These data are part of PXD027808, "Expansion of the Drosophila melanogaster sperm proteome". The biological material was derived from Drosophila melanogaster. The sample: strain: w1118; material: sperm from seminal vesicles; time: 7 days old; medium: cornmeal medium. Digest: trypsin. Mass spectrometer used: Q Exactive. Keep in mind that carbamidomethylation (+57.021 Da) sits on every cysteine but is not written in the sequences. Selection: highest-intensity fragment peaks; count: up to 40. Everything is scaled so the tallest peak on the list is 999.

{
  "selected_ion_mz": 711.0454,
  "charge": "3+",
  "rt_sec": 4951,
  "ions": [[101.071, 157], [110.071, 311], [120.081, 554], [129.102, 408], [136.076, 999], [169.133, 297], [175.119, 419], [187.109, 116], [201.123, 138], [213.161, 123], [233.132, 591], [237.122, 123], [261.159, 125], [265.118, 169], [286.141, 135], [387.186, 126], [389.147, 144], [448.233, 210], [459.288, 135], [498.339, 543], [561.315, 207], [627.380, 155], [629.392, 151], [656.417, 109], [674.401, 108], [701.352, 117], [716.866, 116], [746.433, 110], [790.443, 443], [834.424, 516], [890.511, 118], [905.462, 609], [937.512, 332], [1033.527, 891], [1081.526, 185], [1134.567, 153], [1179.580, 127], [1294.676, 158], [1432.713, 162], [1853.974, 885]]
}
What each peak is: 175.12 [y1]; 498.34 [y4]; 627.38 [y5]; 790.44 [y6]; 937.51 [y7]; 1081.53 [b9]; 1853.97 [y15-NH3]; 233.13 [a2]; 213.16 [internal VL]; 261.16 [internal IF]; 101.07 [imm(Q)]; 110.07 [imm(H)]; 120.08 [imm(F)]; 136.08 [imm(Y)]
Best match: M[Oxidation]IQVLVHDEIFYEPILR (probable, 90%)
Molecular formula: C99H155N23O27S
Theoretical neutral mass: 2130.1183 Da
Precursor mass error: -1.9 ppm
Bonds covered: 6 of 16
From protein: AT27838p (Dmel\CG14609, Q8T3W3)
Protein positions: 227-243
Protein's organism: Drosophila melanogaster
Measured neutral mass: 2130.114 Da
Residues the ladder does not order: M1-E9, P14-L16